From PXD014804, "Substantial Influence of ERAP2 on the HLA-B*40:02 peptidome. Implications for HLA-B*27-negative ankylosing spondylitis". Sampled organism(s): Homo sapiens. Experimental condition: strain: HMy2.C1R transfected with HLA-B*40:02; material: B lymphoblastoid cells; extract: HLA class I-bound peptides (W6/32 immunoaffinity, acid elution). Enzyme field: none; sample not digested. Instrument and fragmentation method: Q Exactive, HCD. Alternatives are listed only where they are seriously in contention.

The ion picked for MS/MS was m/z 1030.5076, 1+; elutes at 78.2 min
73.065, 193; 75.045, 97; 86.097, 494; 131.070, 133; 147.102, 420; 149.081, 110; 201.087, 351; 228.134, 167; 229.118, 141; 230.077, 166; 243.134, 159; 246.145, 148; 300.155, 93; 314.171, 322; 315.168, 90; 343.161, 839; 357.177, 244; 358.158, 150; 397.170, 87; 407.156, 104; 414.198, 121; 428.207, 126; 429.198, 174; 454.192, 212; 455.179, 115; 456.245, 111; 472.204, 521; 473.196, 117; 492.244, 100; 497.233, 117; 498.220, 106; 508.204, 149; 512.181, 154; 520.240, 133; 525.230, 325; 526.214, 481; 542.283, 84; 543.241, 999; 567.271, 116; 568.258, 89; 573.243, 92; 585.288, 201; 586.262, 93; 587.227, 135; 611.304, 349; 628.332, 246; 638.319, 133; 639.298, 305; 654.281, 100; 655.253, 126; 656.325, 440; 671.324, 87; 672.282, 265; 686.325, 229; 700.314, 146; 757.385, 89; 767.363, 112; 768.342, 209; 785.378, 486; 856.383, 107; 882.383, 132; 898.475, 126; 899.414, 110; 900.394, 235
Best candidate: AEINDLENL, probability 0.95
Precursor error: +2.4 ppm; Backbone bonds with an ion: 6 of 8; Source protein: Dual specificity mitogen-activated protein kinase kinase 7 (MAP2K7, O14733); Protein's organism: Homo sapiens; Precursor neutral mass: 1029.500 Da; Stretches of unproven order: A1-E2, N4-D5
Assigned peaks: 86.097 is Imm-L/I; 201.087 is b_2; 228.134 is y_2-H2O; 229.118 is internal DL; 230.077 is internal ND; 243.134 is internal EI; 246.145 is y_2; 314.171 is b_3; 343.161 is internal IND; 357.177 is y_3-H2O; 358.158 is internal DLE; 456.245 is internal INDL; 472.204 is internal EIND; 525.230 is b_5-H2O; 526.214 is b_5-NH3; 543.241 is b_5; 585.288 is y_5-H2O; 628.332 is a_6; 638.319 is b_6-H2O; 639.298 is b_6-NH3; 656.325 is b_6; 700.314 is y_6-NH3; 767.363 is b_7-H2O; 768.342 is b_7-NH3; 882.383 is b_8-NH3; 899.414 is b_8